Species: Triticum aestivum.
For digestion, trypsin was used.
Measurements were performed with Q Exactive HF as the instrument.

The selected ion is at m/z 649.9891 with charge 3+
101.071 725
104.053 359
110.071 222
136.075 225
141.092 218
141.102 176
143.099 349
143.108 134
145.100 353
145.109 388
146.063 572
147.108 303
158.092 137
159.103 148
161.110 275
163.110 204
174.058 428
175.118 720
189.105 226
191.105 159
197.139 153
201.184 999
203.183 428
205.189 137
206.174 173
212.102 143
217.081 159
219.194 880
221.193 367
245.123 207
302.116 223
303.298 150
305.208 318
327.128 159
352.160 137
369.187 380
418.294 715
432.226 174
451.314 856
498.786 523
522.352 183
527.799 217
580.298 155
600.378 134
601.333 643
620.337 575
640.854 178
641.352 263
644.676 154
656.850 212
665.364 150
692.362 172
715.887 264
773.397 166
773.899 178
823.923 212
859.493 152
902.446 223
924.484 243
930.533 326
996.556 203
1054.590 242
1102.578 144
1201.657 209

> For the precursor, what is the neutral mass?
That works out to 1946.945 Da: (m/z − 1.00728) × 3.

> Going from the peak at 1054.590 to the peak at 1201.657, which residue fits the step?
They sit 147.067 apart, and that matches phenylalanine (F) (residue mass 147.068).

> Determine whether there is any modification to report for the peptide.
Yes, this peptide has acetylation on the N-terminus and an iTRAQ 8-plex tag on K13.

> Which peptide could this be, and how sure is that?
1. (+42.01)-MQTDTQFSSAAMK(+304.21)R (0.99)

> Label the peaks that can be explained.
101.071: imm. Q; 104.053: imm. M; 146.063: a1; 158.092: y1-NH3; 174.058: b1; 175.118: y1; 302.116: b2; 305.208: tag ion; 527.799: y7^2; 601.333: y8^2; 656.850: y9-NH3^2; 665.364: y9^2; 715.887: y10^2; 773.397: y11^2; 773.899: y11^2 isotope; 823.923: y12^2; 1054.590: y7; 1201.657: y8

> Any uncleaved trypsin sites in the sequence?
The chain stayed uncut after K13, which makes 1.

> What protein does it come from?
NPH3 domain-containing protein (CFC21_062603, A0A9R1GYD8), residues 1 to 14 (shared; other genes: 1).

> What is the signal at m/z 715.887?
It is y10^2 at m/z 715.887: the last 10 residues (TQFSSAAMKR), charge 2+.

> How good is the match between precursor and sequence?
Computed m/z 649.9905, giving -2.2 ppm error.